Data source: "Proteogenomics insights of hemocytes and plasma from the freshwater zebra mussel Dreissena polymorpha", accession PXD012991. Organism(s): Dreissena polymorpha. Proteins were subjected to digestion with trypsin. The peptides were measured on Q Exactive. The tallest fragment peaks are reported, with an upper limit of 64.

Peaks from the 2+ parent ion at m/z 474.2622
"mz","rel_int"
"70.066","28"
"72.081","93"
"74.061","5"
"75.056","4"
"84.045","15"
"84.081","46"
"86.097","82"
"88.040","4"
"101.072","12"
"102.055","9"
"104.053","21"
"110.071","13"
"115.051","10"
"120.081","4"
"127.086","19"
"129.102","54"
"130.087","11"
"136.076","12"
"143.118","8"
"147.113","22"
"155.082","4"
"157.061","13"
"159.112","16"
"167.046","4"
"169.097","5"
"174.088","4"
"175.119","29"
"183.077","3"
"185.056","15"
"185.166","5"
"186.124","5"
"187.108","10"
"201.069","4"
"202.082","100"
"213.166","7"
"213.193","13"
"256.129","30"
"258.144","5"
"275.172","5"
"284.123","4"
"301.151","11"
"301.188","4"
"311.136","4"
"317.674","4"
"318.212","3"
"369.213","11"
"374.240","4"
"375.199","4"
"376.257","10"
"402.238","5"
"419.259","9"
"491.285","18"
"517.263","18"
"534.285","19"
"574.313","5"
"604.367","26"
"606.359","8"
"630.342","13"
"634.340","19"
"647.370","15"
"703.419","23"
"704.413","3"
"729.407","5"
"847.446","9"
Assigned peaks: {"y1 +K": 147.113, "y2 +K[+43.0058]": 318.212, "y3 +T": 419.259, "y4 +D": 534.285, "y5 +L": 647.370, "b2 +SN": 202.082, "b3 +V": 301.151, "y1-H2O": 129.102, "y1-NH3": 130.087, "y2-NH3": 301.188, "y4-NH3": 517.263, "y5-NH3": 630.342, "y6-NH3": 729.407, "b2-NH3": 185.056, "b3-NH3": 284.123, "a2": 174.088, "immonium V": 72.081, "immonium T": 74.061, "immonium K-NH3": 84.081, "immonium L/I": 86.097, "immonium D": 88.040}
Peptide candidates:
#1 SNVLDTK[+43.0058]K | 0.90
Modifications: carbamylation on K7; Monoisotopic mass: 946.5084 Da; Mass error: +1.6 ppm; Explained intensity: 53%; Bonds covered: 6 of 7; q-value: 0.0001; Protein's organism: Dreissena polymorpha; Precursor neutral mass: 946.510 Da; Order taken from the database: S1-N2